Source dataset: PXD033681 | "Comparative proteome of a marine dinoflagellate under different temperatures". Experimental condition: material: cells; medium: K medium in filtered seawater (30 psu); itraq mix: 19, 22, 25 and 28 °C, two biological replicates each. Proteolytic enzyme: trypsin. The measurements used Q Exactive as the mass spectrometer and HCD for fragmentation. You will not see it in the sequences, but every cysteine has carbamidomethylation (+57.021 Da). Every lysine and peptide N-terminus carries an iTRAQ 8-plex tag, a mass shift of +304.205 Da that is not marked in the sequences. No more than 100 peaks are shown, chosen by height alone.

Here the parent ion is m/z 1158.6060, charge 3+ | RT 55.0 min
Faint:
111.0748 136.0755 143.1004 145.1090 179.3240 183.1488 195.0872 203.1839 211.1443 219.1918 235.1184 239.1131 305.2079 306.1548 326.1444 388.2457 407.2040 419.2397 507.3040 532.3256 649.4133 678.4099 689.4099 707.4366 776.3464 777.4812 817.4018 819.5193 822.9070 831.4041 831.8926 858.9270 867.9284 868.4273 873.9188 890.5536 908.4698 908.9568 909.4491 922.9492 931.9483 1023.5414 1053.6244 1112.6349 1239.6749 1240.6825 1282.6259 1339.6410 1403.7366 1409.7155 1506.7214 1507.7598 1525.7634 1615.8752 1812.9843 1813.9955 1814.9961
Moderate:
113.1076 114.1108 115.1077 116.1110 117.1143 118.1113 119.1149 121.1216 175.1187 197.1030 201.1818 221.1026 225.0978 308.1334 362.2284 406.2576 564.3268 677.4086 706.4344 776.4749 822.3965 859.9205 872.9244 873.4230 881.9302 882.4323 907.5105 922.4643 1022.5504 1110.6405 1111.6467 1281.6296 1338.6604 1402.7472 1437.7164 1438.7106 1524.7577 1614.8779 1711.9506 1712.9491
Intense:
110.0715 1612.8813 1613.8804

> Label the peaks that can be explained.
175.1187 is y1 +R, 706.4344 is y6, 819.5193 is y7 +L, 890.5536 is y8 +A, 1053.6244 is y9 +Y, 1110.6405 is y10 +G, 1239.6749 is y11 +E, 1402.7472 is y12 +Y, 1612.8813 is y14 +PI, 1711.9506 is y15 +V, 1812.9843 is y16 +T, 406.2576 is b1 +T, 507.3040 is b2 +T, 564.3268 is b3 +G, 677.4086 is b4 +I, 776.4749 is b5 +V, 907.5105 is b6 +M, 1022.5504 is b7 +D, 1281.6296 is b10 +SGD, 1338.6604 is b11 +G, 1437.7164 is b12 +V, 1524.7577 is b13 +S, 831.4041 is b14²⁺ +H, 881.9302 is b15²⁺ +T, 689.4099 is y6-NH3, 1506.7214 is b13-H2O, 822.3965 is b14-H2O²⁺, 872.9244 is b15-H2O²⁺, 922.4643 is b16-H2O²⁺, 649.4133 is a4, 1409.7155 is a12, 183.1488 is int. PI-CO, 197.1030 is int. SH-CO, 211.1443 is int. PI, 221.1026 is int. HT-H2O, 225.0978 is int. SH, 235.1184 is int. PH, 239.1131 is int. HT, 306.1548 is int. PHA, 308.1334 is int. SHT-H2O, 326.1444 is int. SHT, 419.2397 is int. ALPH, 532.3256 is int. PHAIL, 110.0715 is imm. H, 136.0755 is imm. Y, 113.1076 is reporter, 114.1108 is reporter, 115.1077 is reporter, 116.1110 is reporter, 117.1143 is reporter, 118.1113 is reporter, 119.1149 is reporter, 121.1216 is reporter, 111.0748 is imm. H 13C, 678.4099 is b4 13C, 707.4366 is y6 13C, 777.4812 is b5 13C, 873.4230 is b15-H2O²⁺ 13C, 873.9188 is b15-H2O²⁺ 13C2, 882.4323 is b15²⁺ 13C, 1111.6467 is y10 13C, 1240.6825 is y11 13C, 1282.6259 is b10 13C, 1438.7106 is b12 13C, 1525.7634 is b13 13C, 1613.8804 is y14 13C, 1614.8779 is y14 13C2, 1615.8752 is y14 13C3, 1712.9491 is y15 13C, 1813.9955 is y16 13C, 1814.9961 is y16 13C2

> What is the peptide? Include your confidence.
TTGIVMDSGDGVSHTVPIYEGYALPHAILR (prob. 0.99)

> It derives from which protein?
Actin (Act1, A9XSU5, Prorocentrum micans), residues 123 to 152 (other genes whose proteins hold it: 7).